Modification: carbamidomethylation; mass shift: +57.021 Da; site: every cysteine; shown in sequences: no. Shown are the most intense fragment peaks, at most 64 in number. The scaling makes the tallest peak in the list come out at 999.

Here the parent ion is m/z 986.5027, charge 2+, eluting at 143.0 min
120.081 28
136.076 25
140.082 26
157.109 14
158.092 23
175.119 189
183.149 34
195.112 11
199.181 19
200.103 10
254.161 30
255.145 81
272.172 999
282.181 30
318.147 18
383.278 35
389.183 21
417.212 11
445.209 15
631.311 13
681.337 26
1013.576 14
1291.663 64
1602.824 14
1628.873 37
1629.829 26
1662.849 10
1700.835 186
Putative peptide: IIRPGYAIEYDFFDPR
Certainty: 90%
Calculated monoisotopic mass: 1970.9890 Da | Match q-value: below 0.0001 | Protein: tRNA uridine 5-carboxymethylaminomethyl modification enzyme MnmG (mnmG, B4F0D8) | Location: 336-351 | Precursor neutral mass: 1970.991 Da | Order not shown by the fragments: I1-R3, P4-E9, Y10-D11, F12-D14
Identified fragments: {"175.119": "y(1) +R", "272.172": "y(2) +P", "681.337": "y(5) +FFD", "383.278": "b(3) +IIR", "1013.576": "b(9)", "1291.663": "b(11) +YD", "1700.835": "b(14) +FFD", "157.109": "y(1)-H2O", "158.092": "y(1)-NH3", "254.161": "y(2)-H2O", "255.145": "y(2)-NH3", "199.181": "a(2)", "318.147": "internal PGY", "389.183": "internal PGYA", "631.311": "internal PGYAIE", "120.081": "F immonium", "136.076": "Y immonium"}

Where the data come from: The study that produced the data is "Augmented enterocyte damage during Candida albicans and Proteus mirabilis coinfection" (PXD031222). The study covers Candida albicans and Proteus mirabilis HI4320. Recorded for this sample: strain: HI4320; medium: KBM cell culture medium; treatment: none (unconditioned medium); time: 5 h. The peptides come from proteins digested with trypsin. Instrument: Q Exactive HF.